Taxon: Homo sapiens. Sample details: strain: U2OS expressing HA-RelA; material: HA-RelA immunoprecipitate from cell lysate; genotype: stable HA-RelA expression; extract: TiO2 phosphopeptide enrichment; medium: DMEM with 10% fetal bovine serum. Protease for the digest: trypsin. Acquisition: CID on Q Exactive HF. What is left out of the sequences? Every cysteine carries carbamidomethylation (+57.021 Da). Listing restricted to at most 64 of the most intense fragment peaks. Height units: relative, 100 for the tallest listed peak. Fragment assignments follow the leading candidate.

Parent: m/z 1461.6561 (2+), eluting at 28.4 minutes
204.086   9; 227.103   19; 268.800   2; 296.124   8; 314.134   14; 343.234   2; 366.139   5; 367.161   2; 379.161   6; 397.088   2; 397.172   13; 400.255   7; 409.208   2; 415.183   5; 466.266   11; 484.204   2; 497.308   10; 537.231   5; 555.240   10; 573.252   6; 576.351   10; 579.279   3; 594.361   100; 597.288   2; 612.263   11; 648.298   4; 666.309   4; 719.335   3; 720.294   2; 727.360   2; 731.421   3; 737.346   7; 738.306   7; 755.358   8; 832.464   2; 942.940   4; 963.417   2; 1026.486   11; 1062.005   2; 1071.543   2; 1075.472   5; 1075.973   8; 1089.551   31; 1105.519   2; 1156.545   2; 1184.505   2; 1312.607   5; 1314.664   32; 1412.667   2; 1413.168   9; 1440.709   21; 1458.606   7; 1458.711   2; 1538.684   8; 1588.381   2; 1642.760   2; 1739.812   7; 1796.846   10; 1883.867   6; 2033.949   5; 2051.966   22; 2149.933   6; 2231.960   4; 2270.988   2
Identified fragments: 227.103: int(PE); 296.124: int(PES-H2O); 314.134: int(PES); 343.234: y3; 400.255: y4; 409.208: b4-H2O; 415.183: int(PEST); 497.308: y5; 573.252: int(PESTSA); 594.361: y6; 597.288: b6-H2O; 731.421: y7; 755.358: b8-H2O; 832.464: y8; 1026.486: y21-H3PO4^2; 1062.005: y22-H3PO4^2; 1071.543: y10-H2O; 1075.472: y21^2; 1075.973: y21^2+i; 1089.551: y10; 1105.519: y23-H3PO4^2; 1312.607: y27-H3PO4^2; 1314.664: y12; 1412.667: p-H3PO4^2; 1440.709: y14-H3PO4; 1538.684: y14; 1642.760: y16-H3PO4; 1739.812: y17-H3PO4; 1796.846: y18-H3PO4; 1883.867: y19-H3PO4; 2051.966: y21-H3PO4; 2149.933: y21
Proposed peptide: SLPESTSAPASGPSDGS[Phospho]PQPCTHPPGPVK
Chance of being right: 0.98
Also possible: none in contention
Modified residues: phosphorylation on S17
Molecular formula: C120H189N34O47PS
Monoisotopic mass: 2921.2903 Da
Matched intensity: 69%
Bonds covered: 10 of 28
Organism: Homo sapiens
Observed mass: 2921.298 Da